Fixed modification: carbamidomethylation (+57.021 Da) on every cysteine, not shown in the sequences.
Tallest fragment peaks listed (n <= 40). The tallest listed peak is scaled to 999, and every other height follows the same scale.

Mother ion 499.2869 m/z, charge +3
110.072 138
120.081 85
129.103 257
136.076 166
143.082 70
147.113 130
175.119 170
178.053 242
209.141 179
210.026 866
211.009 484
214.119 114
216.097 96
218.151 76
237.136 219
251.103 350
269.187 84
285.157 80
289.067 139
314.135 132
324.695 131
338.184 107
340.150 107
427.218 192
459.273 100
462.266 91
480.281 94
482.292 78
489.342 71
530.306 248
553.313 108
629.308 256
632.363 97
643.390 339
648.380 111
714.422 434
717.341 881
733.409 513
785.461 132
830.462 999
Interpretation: HVTSKLPTDLSVAK (confidence 0.99)
Molecular formula: C66H114N18O21
Explained intensity: 37%
Bond coverage: 8 of 13
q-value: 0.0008
From protein: Uncharacterized protein (CHLRE_09g405500v5, A0A2K3DF70)
Position in protein: 123-136
Neutral mass: 1494.839 Da
Cleavage: one end was not made by the enzyme
Stretches of unproven order: H1-V2, S4-K5, D9-V12
Peak identities:
mz,ion
147.113,y1
218.151,y2
632.363,y6
733.409,y7
830.462,y8
237.136,b2
338.184,b3
553.313,b5
129.103,y1-H2O
648.380,b6-H2O
324.695,b6-H2O^2
209.141,a2
314.135,internal-PTD
427.218,internal-LPTD
110.072,Imm-H

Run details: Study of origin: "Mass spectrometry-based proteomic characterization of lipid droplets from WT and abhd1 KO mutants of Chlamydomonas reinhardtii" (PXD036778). Sample organism: Chlamydomonas reinhardtii. Lipid droplets were isolated from nitrogen-starved Chlamydomonas reinhardtii wild type and two abhd1 insertional knockout mutants. Label-free proteomics compares the LD protein composition between the mutants and wild type, with three replicates each. Experimental condition: material: isolated lipid droplets; treatment: nitrogen starvation; genotype: abhd1-1 knockout. The proteins had been digested by trypsin. Acquisition instrument: Q Exactive HF.